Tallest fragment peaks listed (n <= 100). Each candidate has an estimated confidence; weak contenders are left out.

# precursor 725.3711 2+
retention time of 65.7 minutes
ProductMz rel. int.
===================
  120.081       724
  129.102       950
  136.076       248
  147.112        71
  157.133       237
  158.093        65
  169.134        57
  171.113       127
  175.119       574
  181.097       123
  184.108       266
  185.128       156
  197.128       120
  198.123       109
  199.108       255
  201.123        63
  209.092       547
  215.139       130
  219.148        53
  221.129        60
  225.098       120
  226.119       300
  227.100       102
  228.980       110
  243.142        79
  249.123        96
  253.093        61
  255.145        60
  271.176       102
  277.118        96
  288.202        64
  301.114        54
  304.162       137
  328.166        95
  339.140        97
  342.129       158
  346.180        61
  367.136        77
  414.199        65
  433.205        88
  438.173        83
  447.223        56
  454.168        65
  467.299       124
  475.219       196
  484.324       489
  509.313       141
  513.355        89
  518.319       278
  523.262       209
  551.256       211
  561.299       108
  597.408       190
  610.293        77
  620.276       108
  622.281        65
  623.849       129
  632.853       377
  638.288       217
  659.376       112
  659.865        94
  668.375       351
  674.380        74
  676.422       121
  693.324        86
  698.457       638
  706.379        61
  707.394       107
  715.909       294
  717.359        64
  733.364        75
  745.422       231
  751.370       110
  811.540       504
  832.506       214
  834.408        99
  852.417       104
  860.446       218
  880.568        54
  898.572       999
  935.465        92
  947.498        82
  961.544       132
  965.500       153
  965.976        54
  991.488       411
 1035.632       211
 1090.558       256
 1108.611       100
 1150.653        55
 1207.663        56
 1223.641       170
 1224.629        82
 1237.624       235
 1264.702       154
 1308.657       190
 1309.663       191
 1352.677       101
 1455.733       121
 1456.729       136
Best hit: PEDFEGVYPLRK
Conf.: 0.95
Competing matches: none in contention
PTMs: none; Formula: C67H100N16O20; Calculated monoisotopic mass: 1448.7300 Da; Precursor error: -1.6 ppm; Matched intensity: 23%; Cleavage: one end was not made by the enzyme; Residues the ladder does not order: G6-V7, P9-R11
Ions assigned: {"129.102": "y1-H2O", "120.081": "F immonium", "209.092": "b2-H2O", "199.108": "a2", "136.076": "Y immonium", "832.506": "y7", "1223.641": "y10", "342.129": "b3", "961.544": "y8", "676.422": "y5", "659.376": "y5-NH3", "227.100": "b2", "1352.677": "y11", "1108.611": "y9", "513.355": "y4", "147.112": "y1"}

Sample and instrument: Experimental condition: organism: Metallosphaera javensis and Candidatus Micrarchaeota ARM-1; material: whole cells; treatment: co-culture with symbiont ARM-1. The proteins underwent trypsin digestion. MS2 spectra: HCD, acquired on Orbitrap Exploris 480.